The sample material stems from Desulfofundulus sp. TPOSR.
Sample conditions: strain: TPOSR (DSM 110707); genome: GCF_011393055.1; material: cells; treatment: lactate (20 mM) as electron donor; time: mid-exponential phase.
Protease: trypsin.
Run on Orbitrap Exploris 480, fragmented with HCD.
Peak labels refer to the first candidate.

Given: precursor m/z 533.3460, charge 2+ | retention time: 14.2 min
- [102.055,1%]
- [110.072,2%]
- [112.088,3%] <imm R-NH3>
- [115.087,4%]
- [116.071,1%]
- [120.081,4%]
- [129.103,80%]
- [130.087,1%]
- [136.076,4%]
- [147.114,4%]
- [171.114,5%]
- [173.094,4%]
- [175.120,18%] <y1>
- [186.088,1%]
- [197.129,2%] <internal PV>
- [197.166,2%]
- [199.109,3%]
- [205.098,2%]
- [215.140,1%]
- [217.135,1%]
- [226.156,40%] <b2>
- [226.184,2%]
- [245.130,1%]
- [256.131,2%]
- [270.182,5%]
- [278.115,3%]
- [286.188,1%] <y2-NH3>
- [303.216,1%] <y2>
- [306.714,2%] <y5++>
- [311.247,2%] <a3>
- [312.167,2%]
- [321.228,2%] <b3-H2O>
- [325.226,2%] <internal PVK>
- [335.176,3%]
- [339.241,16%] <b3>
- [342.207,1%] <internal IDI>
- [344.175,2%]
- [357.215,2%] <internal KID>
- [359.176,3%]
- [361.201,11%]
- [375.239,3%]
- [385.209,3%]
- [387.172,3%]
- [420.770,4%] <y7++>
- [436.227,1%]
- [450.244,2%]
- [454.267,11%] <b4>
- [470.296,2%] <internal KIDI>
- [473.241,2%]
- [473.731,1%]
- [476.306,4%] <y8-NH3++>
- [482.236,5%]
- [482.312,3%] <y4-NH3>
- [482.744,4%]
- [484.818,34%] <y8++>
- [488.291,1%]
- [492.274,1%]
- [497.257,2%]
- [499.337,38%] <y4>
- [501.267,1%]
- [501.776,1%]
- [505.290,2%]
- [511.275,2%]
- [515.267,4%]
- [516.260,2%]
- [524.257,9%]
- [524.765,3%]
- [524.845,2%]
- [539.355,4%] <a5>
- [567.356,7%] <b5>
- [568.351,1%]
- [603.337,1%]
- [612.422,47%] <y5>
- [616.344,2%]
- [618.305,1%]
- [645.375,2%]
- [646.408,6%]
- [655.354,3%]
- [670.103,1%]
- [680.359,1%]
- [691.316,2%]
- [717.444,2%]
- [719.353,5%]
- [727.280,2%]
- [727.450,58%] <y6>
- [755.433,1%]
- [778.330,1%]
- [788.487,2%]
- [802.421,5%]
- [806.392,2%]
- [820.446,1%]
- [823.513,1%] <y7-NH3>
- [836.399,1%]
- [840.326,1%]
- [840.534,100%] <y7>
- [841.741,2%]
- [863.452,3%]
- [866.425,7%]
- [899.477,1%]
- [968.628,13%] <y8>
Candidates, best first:
* PKIDIPVKR: 0.99
PTMs: none
Calculated mass: 1064.6706 Da
Precursor error: +6.4 ppm
Explained intensity: 61%
Bond coverage: 7 of 8
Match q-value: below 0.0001
Protein: Uncharacterized protein (GFC01_13580, A0A6N7IVU6)
Position in protein: 2-10
Observed mass: 1064.677 Da